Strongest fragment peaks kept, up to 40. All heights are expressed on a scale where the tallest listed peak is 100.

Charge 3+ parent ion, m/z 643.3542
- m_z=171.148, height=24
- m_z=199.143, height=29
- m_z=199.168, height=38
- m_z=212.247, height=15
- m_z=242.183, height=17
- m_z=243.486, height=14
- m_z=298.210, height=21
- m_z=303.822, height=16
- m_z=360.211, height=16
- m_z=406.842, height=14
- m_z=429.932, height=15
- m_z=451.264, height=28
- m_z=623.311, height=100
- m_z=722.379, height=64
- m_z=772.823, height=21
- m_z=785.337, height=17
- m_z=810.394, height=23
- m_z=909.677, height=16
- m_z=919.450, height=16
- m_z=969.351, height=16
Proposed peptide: VVVPDLDGLGAAVVGDYLR
Probability correct: 90%
Lower-ranked matches: none
Elemental formula: C87H142N22O27 | Monoisotopic mass: 1927.0415 Da | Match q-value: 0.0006 | Measured neutral mass: 1927.041 Da
Labelled peaks:
171.15  a2
199.14  b2
298.21  b3
451.26  y3
623.31  y5
722.38  y6

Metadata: This sample is of Mycolicibacterium smegmatis origin. Anti-FLAG M2 resin immunoprecipitation from lysates, elution with 3x FLAG peptide, tryptic digestion; nanoLC on Acclaim PepMap100 50 cm column coupled to Orbitrap Fusion Lumos, label-free. Conditions of this sample: material: cells; genotype: ApeB-FLAG; treatment: anhydrotetracycline induction; dose: 10 ng/mL anhydrotetracycline; time: stationary phase (24 h); medium: Middlebrook 7H9 with 0.2% glycerol and 0.05% Tween 80; extract: anti-FLAG immunoprecipitation eluate. Cleavage enzyme: trypsin. MS/MS on Orbitrap Fusion Lumos, fragmentation by HCD.